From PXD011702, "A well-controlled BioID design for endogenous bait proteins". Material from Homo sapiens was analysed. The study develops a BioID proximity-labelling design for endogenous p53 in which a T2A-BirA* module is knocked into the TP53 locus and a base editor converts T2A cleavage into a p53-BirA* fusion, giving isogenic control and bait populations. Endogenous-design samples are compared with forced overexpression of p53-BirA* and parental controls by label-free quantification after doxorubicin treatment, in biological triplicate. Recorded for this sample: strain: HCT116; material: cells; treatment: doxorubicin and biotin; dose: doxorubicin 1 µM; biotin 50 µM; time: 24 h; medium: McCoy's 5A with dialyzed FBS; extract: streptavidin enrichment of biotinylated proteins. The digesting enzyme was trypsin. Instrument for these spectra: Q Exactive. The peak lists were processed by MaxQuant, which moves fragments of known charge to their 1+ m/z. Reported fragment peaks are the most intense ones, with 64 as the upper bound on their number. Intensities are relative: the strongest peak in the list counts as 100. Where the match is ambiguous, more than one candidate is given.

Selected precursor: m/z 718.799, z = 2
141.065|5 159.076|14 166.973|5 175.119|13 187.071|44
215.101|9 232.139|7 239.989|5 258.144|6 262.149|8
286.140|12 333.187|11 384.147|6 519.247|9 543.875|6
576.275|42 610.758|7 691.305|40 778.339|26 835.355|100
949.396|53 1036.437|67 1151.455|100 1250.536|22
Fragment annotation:
175.119,y1 +R
262.149,y2 +S
333.187,y3 +A
519.247,y5 +GE
576.275,y6 +G
691.305,y7 +D
778.339,y8 +S
835.355,y9 +G
949.396,y10 +N
1036.437,y11 +S
1151.455,y12 +D
1250.536,y13 +V
187.071,b2 +GE
286.140,b3 +V
159.076,a2
258.144,a3
215.101,internal VD
Rank 1: GEVDSNGSDGGEASR
Chance of being right: 0.99
Could also be: n/a
Modified residues: none; Calculated monoisotopic mass: 1435.5811 Da; Protein: Lysine-specific demethylase 3B (KDM3B, Q7LBC6); Position in protein: 307-321; Observed mass: 1435.583 Da; Order taken from the database: G1-E2, G11-E12